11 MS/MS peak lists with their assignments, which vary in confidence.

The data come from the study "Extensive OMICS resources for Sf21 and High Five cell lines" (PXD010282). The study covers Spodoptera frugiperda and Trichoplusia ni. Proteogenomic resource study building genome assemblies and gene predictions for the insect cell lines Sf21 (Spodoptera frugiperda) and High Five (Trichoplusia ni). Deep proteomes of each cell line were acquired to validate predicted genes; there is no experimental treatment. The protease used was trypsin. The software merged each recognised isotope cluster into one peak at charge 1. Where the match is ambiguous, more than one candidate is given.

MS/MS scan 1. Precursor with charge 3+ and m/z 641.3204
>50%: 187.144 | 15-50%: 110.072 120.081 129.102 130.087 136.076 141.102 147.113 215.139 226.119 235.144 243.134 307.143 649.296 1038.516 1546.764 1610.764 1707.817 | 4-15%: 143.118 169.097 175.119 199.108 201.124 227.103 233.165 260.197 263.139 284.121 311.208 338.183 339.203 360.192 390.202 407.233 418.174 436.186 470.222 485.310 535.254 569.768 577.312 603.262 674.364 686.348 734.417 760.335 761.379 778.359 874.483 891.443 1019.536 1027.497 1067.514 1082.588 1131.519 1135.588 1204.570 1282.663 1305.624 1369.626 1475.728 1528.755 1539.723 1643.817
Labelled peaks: 147.11: y1, 260.20: y2, 407.23: y3, 1131.52: y8, 1369.63: y10, 1539.72: y12, 1610.76: y13, 1707.82: y14, 215.14: b2, 129.10: y1-H2O, 130.09: y1-NH3, 390.20: y3-NH3, 1067.51: y8-CH4SO, 1204.57: y9-CH4SO, 1305.62: y10-CH4SO, 1475.73: y12-CH4SO, 1546.76: y13-CH4SO, 1643.82: y14-CH4SO, 187.14: a2, 226.12: int(PAG), 339.20: int(LPAG), 577.31: int(PAGLTH), 110.07: immonium H, 136.08: immonium Y
Match: TLPAGLTHSW[+31.9898]QQYM[+15.9949]LK
P(correct): 85%
Other candidates: something else, 15%

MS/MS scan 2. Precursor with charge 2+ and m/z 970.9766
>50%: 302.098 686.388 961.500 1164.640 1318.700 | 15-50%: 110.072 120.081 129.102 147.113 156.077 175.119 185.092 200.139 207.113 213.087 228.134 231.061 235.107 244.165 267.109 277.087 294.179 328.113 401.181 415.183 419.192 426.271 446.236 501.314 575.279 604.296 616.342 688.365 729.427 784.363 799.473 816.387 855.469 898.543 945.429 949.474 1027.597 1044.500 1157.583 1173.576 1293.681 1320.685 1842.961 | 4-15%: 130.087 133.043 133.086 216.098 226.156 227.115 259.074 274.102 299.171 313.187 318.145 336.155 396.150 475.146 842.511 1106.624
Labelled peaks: 147.11: y1, 244.17: y2, 784.36: y6, 235.11: b2, 336.16: b3, 816.39: b7, 945.43: b8, 1044.50: b9, 1157.58: b10, 129.10: y1-H2O, 130.09: y1-NH3, 226.16: y2-H2O, 313.19: y3-H3PO4, 426.27: y4-H3PO4, 686.39: y6-H3PO4, 799.47: y7-H3PO4, 898.54: y8-H3PO4, 1164.64: y10-H3PO4, 1293.68: y11-H3PO4, 318.15: b3-H2O, 419.19: b4-H2O, 207.11: a2, 396.15: int(EHE), 110.07: immonium H, 120.08: immonium F
Match: SFTTIEHEVLPYLS[+79.9663]PK
P(correct): 99%

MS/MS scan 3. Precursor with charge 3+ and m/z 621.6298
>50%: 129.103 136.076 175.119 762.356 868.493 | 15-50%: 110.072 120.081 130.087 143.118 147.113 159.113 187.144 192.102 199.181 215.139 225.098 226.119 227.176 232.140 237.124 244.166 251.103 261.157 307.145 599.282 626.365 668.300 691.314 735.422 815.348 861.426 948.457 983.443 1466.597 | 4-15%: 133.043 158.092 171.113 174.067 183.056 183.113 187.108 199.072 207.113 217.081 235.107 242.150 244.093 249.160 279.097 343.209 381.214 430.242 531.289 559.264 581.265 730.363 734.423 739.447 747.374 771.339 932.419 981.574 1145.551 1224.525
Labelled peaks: 175.12: y1, 531.29: y4, 691.31: y5, 762.36: y6, 861.43: y7, 948.46: y8, 225.10: b2, 599.28: b6, 815.35: b8, 158.09: y1-NH3, 581.27: b6-H2O, 668.30: b7-H2O, 983.44: b10-H2O, 110.07: immonium H, 133.04: immonium C(cam)
Match: HSSSSLSEVSVAC[+57.0215]LQDR isolated at M+1
P(correct): 99%

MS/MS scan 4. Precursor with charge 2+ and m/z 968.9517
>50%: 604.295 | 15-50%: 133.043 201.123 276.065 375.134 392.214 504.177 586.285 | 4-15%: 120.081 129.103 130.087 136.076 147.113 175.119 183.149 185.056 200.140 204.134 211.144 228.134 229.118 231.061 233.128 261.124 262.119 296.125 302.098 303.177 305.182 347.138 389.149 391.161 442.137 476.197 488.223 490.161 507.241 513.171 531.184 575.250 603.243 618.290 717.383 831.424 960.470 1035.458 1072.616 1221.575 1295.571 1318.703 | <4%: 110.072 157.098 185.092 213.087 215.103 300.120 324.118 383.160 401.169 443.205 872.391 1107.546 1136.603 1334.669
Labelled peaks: 147.11: y1, 204.13: y2, 305.18: y3, 392.21: y4, 507.24: y5, 604.30: y6, 717.38: y7, 831.42: y8, 960.47: y9, 1221.58: y11, 1334.67: y12, 229.12: b2, 389.15: b3, 504.18: b4, 603.24: b5, 129.10: y1-H2O, 130.09: y1-NH3, 586.29: y6-H2O, 201.12: a2, 575.25: a5, 183.15: int(LP-CO), 185.09: int(PN[+0.9840]-CO), 200.14: int(IN-CO), 211.14: int(LP), 213.09: int(PN[+0.9840]), 215.10: int(DV), 228.13: int(IN), 262.12: int(NF), 276.07: int(C[+57.0215]D), 300.12: int(PN[+0.9840]S), 375.13: int(C[+57.0215]DV), 391.16: int(NFE), 401.17: int(PN[+0.9840]ST), 120.08: immonium F, 133.04: immonium C(cam)
Match: DIC[+57.0215]DVINFENLPN[+0.9840]STGK
P(correct): 99%

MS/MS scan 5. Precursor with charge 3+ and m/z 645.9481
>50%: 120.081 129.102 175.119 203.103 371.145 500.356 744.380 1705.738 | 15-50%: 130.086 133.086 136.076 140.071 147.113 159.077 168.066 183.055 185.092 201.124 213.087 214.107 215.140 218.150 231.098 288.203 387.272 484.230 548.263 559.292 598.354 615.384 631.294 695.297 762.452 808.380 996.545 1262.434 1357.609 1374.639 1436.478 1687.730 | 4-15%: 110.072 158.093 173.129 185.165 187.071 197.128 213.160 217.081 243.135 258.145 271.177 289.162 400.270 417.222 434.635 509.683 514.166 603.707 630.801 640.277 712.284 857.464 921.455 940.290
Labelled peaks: 175.12: y1, 288.20: y2, 387.27: y3, 500.36: y4, 615.38: y5, 762.45: y6, 996.55: y8, 630.80: y10^2+, 1374.64: y11, 1705.74: y14, 231.10: b2, 940.29: b8, 1436.48: b12, 158.09: y1-NH3, 271.18: y2-NH3, 598.35: y5-NH3, 1357.61: y11-NH3, 1687.73: y14-H2O, 213.09: b2-H2O, 203.10: a2, 640.28: p-NH3^3+, 185.17: int(LV-CO), 213.16: int(LV), 217.08: int(ES), 120.08: immonium F
Match: TESEDNPESFFDLVLR with a calcium ion in place of two protons (+37.947 Da); the site is not settled
P(correct): 45%
Other candidates: TESEDNPESFFDLVIR with a calcium ion in place of two protons (+37.947 Da) (unlocalised), 45%
Mass alone cannot separate the I and L versions.

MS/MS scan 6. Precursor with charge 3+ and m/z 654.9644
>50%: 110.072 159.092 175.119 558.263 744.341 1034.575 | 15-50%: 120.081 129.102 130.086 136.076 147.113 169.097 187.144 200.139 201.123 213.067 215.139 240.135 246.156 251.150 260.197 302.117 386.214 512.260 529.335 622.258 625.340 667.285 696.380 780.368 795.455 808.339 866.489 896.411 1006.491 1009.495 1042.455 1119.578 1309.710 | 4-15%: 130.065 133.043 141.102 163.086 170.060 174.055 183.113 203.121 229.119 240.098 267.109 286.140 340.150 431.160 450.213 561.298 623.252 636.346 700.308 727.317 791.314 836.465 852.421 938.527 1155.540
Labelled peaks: 175.12: y1, 450.21: y3, 622.26: y5, 808.34: y6, 700.31: b6, 1042.46: b9, 1155.54: b10, 386.21: y3-CH4SO, 558.26: y5-CH4SO, 744.34: y6-CH4SO, 791.31: y6-NH3, 110.07: immonium H, 159.09: immonium W
Match: GSW[+3.9949]VHELDNLWGDQM[+15.9949]R
P(correct): 35%
Other candidates: something else, 65%

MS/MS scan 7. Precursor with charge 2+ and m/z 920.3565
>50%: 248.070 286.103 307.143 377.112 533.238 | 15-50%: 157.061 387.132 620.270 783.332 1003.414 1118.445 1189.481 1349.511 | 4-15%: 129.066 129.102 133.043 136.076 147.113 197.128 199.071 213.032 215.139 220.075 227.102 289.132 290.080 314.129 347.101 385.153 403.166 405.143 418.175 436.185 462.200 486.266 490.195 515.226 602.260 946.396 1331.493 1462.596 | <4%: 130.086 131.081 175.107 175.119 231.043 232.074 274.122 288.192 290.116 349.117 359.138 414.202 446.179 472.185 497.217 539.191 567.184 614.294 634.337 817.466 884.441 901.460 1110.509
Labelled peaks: 147.11: y1, 307.14: y2, 436.19: y3, 533.24: y4, 620.27: y5, 783.33: y6, 946.40: y7, 1003.41: y8, 1118.45: y9, 1189.48: y10, 1349.51: y11, 1462.60: y12, 248.07: b2, 377.11: b3, 490.20: b4, 129.10: y1-H2O, 130.09: y1-NH3, 289.13: y2-H2O, 290.12: y2-NH3, 418.18: y3-H2O, 515.23: y4-H2O, 602.26: y5-H2O, 1331.49: y11-H2O, 472.19: b4-H2O, 220.08: a2, 349.12: a3, 462.20: a4, 227.10: int(PE), 232.07: int(C[+57.0215]A), 274.12: int(IC[+57.0215]), 290.08: int(C[+57.0215]E), 347.10: int(C[+57.0215]AD), 385.15: int(C[+57.0215]EI-H2O), 387.13: int(PEC[+57.0215]), 403.17: int(C[+57.0215]EI), 133.04: immonium C(cam), 136.08: immonium Y
Match: SC[+57.0215]EIC[+57.0215]ADGYYSPEC[+57.0215]K isolated at M+1
P(correct): 99%

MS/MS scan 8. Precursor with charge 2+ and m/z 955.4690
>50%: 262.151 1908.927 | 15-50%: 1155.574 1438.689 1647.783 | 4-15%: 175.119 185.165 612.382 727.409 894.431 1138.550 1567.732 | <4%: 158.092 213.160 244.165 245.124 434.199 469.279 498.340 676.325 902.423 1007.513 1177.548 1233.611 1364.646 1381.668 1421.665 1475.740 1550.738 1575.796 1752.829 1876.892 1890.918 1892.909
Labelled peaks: 175.12: y1, 262.15: y2, 434.20: y4, 676.33: y6, 902.42: y8, 1155.57: y10, 1381.67: y12, 1438.69: y13, 1567.73: y14, 213.16: b2, 1007.51: b9, 1233.61: b11, 1475.74: b13, 1647.78: b15, 158.09: y1-NH3, 245.12: y2-NH3, 1138.55: y10-NH3, 1364.65: y12-NH3, 1421.67: y13-NH3, 185.17: a2, 1908.93: p
Match: VIEEGPEPRPELEGDSR isolated at M+1
P(correct): 99%

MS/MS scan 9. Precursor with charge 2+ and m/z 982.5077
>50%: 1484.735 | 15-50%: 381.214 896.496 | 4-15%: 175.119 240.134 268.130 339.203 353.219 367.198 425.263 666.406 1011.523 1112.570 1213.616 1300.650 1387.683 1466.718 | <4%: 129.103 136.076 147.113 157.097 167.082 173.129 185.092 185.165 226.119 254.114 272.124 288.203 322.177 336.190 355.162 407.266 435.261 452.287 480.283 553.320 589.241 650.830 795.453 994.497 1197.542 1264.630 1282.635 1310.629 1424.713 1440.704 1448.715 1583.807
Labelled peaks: 175.12: y1, 288.20: y2, 425.26: y3, 553.32: y4, 666.41: y5, 795.45: y6, 896.50: y7, 1011.52: y8, 1112.57: y9, 1213.62: y10, 1300.65: y11, 650.83: y11^2+, 1387.68: y12, 1484.74: y13, 1583.81: y14, 268.13: b3, 381.21: b4, 480.28: b5, 994.50: y8-NH3, 1282.64: y11-H2O, 1466.72: y13-H2O, 240.13: a3, 353.22: a4, 452.29: a5, 157.10: int(PS-CO), 167.08: int(PS-H2O), 185.09: int(PS), 254.11: int(PSS-H2O), 272.12: int(PSS)
Match: N[-17.0265]GLLVPSSTTDTELQHIR
P(correct): 35%
Other candidates: N[-17.0265]GLIVPSSTTDTELQHIR, 35%; something else, 30%
Mass alone cannot separate the I and L versions.

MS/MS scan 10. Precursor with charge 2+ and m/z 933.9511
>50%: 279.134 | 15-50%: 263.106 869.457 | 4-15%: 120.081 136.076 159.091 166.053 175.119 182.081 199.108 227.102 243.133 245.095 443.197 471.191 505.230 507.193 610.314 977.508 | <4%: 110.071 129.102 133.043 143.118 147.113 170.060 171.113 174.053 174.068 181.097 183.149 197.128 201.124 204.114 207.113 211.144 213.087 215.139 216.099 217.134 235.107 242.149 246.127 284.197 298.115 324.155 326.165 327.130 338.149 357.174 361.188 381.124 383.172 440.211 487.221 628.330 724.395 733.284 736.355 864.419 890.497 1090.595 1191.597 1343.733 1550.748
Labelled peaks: 182.08: y1, 279.13: y2, 505.23: y4, 171.11: b2, 284.20: b3, 628.33: b6, 487.22: y4-H2O, 610.31: b6-H2O, 724.40: b7-NH3, 143.12: a2, 183.15: int(LP-CO), 197.13: int(TL-H2O), 199.11: int(PE-CO), 211.14: int(LP), 215.14: int(TL), 216.10: int(NT), 227.10: int(PE), 242.15: int(LQ), 243.13: int(LE), 324.16: int(PEP), 357.17: int(LEN), 381.12: int(GYC[+57.0215]), 133.04: immonium C(cam), 136.08: immonium Y
Match: AVLENTLQGYC[+57.0215]LPEPY
P(correct): 85%
Other candidates: something else, 15%

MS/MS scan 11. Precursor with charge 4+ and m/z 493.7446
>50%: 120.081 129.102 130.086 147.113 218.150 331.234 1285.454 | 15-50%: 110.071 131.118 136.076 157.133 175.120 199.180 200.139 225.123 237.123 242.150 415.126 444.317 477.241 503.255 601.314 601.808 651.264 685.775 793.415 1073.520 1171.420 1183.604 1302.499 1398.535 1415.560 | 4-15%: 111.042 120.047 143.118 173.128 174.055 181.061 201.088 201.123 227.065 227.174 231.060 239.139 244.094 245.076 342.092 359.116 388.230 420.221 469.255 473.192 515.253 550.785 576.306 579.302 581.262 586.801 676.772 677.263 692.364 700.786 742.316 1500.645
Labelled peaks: 147.11: y1, 218.15: y2, 331.23: y3, 444.32: y4, 469.26: y8^2+, 550.79: y9^2+, 601.31: y10^2+, 242.15: b2, 1415.56: b12, 129.10: y1-H2O, 130.09: y1-NH3, 200.14: y2-H2O, 201.12: y2-NH3, 1183.60: y10-H2O, 225.12: b2-NH3, 1398.54: b12-NH3, 199.18: int(LL-CO), 201.09: int(EA), 227.07: int(DE-H2O), 227.17: int(LL), 231.06: int(DD), 244.09: int(QD), 245.08: int(DE), 136.08: immonium Y
Match: IQDDEAVTYLDNLLLAK plus a calcium ion in place of two protons (+37.947 Da), site not determined
P(correct): 90%